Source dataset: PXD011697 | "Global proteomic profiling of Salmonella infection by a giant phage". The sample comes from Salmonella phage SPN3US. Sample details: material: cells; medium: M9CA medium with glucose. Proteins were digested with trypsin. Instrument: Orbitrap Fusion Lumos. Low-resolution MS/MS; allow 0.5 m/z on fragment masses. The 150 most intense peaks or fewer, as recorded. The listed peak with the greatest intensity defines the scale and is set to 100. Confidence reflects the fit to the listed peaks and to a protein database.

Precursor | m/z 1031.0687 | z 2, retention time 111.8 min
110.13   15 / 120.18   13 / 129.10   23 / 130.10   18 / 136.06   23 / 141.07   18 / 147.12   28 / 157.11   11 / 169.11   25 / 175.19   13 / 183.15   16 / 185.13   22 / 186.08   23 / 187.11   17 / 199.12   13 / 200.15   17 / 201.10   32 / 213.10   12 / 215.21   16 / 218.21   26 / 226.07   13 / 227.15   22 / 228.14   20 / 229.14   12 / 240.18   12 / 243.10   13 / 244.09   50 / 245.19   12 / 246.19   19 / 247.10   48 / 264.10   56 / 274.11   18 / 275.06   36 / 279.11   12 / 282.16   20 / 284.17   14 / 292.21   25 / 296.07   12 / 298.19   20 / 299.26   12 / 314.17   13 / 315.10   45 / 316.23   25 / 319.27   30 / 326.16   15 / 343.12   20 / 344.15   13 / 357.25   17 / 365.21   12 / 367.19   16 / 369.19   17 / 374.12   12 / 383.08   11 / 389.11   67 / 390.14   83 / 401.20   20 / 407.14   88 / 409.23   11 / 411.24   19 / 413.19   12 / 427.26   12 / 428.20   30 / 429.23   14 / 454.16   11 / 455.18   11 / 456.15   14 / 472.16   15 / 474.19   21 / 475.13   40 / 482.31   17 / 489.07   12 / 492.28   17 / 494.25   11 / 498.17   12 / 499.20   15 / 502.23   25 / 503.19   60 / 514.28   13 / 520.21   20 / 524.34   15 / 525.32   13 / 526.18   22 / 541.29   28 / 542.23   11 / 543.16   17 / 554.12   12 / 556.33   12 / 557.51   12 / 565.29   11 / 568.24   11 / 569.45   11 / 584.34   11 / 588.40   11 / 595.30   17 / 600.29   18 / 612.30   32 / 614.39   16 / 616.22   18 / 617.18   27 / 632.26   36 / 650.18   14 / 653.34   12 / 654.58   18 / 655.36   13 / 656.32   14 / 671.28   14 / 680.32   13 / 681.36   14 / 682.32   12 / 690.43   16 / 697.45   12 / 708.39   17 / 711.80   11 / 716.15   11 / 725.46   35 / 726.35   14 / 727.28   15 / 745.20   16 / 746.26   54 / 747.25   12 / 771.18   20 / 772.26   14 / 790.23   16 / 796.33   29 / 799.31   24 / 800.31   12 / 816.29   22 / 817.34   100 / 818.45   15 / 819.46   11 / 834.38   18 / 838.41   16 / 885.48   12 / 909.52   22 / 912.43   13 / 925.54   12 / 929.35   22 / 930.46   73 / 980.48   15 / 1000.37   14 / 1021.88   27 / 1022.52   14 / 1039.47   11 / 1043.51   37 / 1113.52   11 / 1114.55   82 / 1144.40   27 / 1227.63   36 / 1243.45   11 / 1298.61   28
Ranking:
1) QYDINEAIALLK(+57.02)ELATAK (more likely than not)
Neutral mass: 2060.123 Da
Matched peaks:
  147.12 y1
  264.10 a2
  275.06 b2-NH3
  389.11 b3-H2O
  390.14 y4
  407.14 b3
  503.19 y5
  520.21 b4
  616.22 b5-H2O
  617.18 b5-NH3
  632.26 y6
  745.20 b6-H2O
  746.26 b6-NH3
  747.25 b6-NH3 iso1
  799.31 y7-H2O
  816.29 b7-H2O
  817.34 y7
  818.45 y7 iso1
  834.38 b7
  912.43 y8-H2O
  929.35 b8-H2O
  930.46 y8
  1000.37 b9-H2O
  1021.88 precursor-H2O++
  1043.51 y9
  1114.55 y10
  1227.63 y11
  1298.61 y12